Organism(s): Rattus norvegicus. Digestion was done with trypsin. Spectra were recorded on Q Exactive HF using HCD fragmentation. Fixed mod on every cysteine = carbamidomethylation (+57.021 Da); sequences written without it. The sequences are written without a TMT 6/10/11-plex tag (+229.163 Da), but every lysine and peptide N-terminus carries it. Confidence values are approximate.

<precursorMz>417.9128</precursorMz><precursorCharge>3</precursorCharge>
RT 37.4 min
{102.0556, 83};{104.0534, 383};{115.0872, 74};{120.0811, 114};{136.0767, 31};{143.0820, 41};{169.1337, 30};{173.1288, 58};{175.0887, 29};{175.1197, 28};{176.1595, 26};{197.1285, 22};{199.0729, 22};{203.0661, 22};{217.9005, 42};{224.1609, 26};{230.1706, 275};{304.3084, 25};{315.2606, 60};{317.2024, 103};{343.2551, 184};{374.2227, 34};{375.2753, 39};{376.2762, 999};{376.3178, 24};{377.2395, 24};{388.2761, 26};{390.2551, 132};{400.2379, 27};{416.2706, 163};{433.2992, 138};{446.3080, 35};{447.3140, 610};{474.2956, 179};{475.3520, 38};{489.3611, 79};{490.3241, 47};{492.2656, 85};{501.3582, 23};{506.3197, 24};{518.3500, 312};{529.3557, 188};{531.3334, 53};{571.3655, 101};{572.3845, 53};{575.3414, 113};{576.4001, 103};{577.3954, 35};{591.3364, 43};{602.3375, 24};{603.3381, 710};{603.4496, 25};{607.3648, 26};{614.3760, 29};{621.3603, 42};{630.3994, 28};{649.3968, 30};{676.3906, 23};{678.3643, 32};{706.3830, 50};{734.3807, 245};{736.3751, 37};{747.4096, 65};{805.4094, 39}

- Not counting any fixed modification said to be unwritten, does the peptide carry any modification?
  No.

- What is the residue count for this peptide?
  Residue count: 7.

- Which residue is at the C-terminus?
  It is lysine (K).

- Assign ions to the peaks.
  376.28,y1 +K
447.31,y2 +A
224.16,y2^2
518.35,y3 +A
649.40,y4 +M
343.26,b1 +I
474.30,b2 +M
603.34,b3 +E
734.38,b4 +M
805.41,b5 +A
315.26,a1
575.34,a3
706.38,a4
115.09,internal AA-28
143.08,internal AA
102.06,immonium E
104.05,immonium M
230.17,intact tag

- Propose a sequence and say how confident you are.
  * IMEMAAK (99%)

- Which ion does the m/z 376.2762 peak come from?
  m/z 376.2762, ion y1, the last residue (K), charge 1+.